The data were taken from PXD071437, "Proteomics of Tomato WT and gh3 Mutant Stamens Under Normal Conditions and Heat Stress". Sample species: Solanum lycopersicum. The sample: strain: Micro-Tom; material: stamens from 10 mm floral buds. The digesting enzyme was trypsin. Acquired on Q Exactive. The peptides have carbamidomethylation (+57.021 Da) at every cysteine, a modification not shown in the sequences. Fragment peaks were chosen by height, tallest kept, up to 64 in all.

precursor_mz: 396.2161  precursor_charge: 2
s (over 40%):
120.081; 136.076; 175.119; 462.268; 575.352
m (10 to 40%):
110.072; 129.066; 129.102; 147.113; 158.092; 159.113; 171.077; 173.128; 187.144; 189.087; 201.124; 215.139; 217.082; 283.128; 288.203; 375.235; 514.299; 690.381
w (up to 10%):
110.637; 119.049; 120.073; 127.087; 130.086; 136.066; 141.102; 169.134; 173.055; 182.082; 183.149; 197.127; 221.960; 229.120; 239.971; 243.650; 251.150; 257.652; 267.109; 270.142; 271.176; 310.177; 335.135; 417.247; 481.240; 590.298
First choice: TDISSIR - confident
Mods: none | Monoisotopic mass: 790.4185 Da | Precursor error: -1.1 ppm | Measured neutral mass: 790.418 Da
Fragment assignments:
* 158.092 = y1-NH3
* 175.119 = y1
* 189.087 = a2
* 217.082 = b2
* 271.176 = y2-NH3
* 288.203 = y2
* 375.235 = y3
* 462.268 = y4
* 575.352 = y5
* 690.381 = y6